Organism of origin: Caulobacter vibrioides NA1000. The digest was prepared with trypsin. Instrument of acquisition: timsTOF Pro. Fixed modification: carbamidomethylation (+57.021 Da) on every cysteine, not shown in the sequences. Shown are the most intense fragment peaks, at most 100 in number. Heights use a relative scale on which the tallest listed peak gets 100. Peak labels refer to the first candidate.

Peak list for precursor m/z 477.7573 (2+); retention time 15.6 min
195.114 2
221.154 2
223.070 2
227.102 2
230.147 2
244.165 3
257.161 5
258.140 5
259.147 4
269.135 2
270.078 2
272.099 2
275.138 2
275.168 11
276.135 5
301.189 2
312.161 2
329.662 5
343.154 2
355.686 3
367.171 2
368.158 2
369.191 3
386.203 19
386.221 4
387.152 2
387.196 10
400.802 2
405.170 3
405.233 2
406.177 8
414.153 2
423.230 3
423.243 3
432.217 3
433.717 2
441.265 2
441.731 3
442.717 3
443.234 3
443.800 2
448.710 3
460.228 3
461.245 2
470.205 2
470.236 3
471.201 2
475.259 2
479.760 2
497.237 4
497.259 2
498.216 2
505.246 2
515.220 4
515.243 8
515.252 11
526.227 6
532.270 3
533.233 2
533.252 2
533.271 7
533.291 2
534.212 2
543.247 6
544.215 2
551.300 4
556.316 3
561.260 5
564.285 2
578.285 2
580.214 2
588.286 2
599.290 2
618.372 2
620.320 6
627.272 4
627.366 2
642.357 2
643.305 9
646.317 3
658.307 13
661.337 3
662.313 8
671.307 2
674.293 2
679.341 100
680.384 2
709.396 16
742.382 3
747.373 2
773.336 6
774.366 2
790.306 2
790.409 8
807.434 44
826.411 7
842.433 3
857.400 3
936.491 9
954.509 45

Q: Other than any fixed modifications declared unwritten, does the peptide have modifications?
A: The answer is no.

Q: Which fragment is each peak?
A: y5 = 679.341, precursor = 954.509, y6 = 807.434, y3-H2O = 386.203, y2 = 275.168, y5-NH3 = 662.313, y6-NH3 = 790.409, y4-NH3 = 515.243, internal-KFQE = 533.271, y2-NH3 = 258.140, internal-FQ = 276.135, y2-H2O = 257.161, b4 = 551.300, b2-NH3 = 259.147, y4 = 532.270, y5-H2O = 661.337, b3 = 423.243, b4-H2O = 533.291, internal-FQEQ = 533.233, b3-H2O = 405.233

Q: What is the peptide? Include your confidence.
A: FKFQEQK
Posterior probability: 0.99

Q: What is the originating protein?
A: Translation initiation factor IF-3 (infC, B8H312), residues 70 to 76.